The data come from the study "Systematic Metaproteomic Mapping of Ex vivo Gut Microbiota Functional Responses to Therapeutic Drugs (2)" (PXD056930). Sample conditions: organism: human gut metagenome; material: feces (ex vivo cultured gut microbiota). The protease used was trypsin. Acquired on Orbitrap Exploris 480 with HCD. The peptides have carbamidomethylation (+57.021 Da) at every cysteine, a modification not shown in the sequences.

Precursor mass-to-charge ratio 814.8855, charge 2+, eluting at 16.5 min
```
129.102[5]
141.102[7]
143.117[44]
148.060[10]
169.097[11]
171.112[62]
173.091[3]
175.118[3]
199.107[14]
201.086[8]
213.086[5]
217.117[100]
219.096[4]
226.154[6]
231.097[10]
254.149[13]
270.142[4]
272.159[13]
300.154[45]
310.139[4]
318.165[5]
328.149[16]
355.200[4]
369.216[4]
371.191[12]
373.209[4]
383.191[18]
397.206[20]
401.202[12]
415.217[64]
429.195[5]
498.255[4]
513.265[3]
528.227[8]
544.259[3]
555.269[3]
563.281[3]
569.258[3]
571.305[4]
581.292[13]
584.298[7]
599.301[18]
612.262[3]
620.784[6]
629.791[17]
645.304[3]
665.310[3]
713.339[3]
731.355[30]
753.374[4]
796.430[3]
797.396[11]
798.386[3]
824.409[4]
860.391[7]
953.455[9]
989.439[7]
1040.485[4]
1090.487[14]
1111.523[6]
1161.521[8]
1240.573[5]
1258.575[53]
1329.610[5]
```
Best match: AVEAPATEEPKAESAE (99%)
Bond coverage: 10 of 15 | Specificity: one end was not made by the enzyme | Order not fixed by the main ion series: A1-V2, P10-S14
Fragment matches: 141.102 internal-AP-CO, 143.117 a2, 148.060 y1, 169.097 internal-AP, 171.112 b2, 173.091 internal-AT, 201.086 y2-H2O, 213.086 internal-TE-H2O, 219.096 y2, 226.154 internal-PK, 231.097 internal-TE, 270.142 internal-PAT, 272.159 a3, 300.154 b3, 371.191 b4, 397.206 internal-VEAP, 513.265 internal-PKAES, 528.227 internal-PATEE, 584.298 internal-PKAESA, 620.784 y12-H2O 2+, 629.791 y12 2+, 665.310 y13 2+, 713.339 y7-H2O, 731.355 y7, 860.391 y8, 989.439 y9, 1090.487 y10, 1161.521 y11, 1240.573 y12-H2O, 1258.575 y12, 1329.610 y13